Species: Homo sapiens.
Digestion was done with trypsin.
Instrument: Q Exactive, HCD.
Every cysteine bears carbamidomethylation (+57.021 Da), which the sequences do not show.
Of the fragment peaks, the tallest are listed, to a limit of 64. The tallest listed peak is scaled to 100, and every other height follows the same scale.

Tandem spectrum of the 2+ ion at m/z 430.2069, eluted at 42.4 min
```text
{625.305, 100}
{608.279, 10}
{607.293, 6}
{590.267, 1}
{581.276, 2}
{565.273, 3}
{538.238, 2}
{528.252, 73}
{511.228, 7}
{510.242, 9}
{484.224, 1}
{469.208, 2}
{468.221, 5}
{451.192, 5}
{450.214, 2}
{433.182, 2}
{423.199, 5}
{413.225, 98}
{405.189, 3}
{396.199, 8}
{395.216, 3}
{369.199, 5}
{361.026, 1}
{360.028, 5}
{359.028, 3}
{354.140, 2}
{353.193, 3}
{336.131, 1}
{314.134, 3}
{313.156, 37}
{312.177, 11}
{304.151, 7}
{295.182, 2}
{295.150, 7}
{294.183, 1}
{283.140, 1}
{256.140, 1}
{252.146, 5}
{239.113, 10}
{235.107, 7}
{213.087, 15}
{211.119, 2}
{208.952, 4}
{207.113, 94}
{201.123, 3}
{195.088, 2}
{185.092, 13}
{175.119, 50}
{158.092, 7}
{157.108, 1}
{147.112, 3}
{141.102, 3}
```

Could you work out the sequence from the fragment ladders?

The precursor, m/z 430.2069 with charge state 2+, has neutral mass 858.399 Da.

y series, reading in from the C-terminus, initial value water plus a proton (19.018):
y1 175.119: +156.101 = R
y2 312.177: +137.058 = H
y3 413.225: +101.048 = T
y4 528.252: +115.027 = D
y5 625.305: +97.053 = P
MH+ exceeds the last y ion by 234.10, corresponding to perhaps A + Y, or F + S, or H + P (order unknown)

Combined: [234.10]PDTHR. These steps give only the mass of each gap.

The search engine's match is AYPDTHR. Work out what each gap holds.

234.10 Da is AY, whose residues add up to 234.100.
Calculated mass 858.398 Da; observed 858.399 Da.

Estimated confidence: 99%
Fragment annotation: 157.11 [y(1)-H2O]; 158.09 [y(1)-NH3]; 175.12 [y(1)]; 185.09 [PD-CO internal]; 207.11 [a(2)]; 211.12 [TH-CO internal]; 213.09 [PD internal]; 235.11 [b(2)]; 239.11 [TH internal]; 295.15 [y(2)-NH3]; 304.15 [y(5)-H2O++]; 312.18 [y(2)]; 313.16 [y(5)++]; 314.13 [PDT internal]; 336.13 [DTH-H2O internal]; 354.14 [DTH internal]; 395.22 [y(3)-H2O]; 396.20 [y(3)-NH3]; 413.23 [y(3)]; 451.19 [PDTH internal]; 510.24 [y(4)-H2O]; 511.23 [y(4)-NH3]; 528.25 [y(4)]; 607.29 [y(5)-H2O]; 608.28 [y(5)-NH3]; 625.31 [y(5)]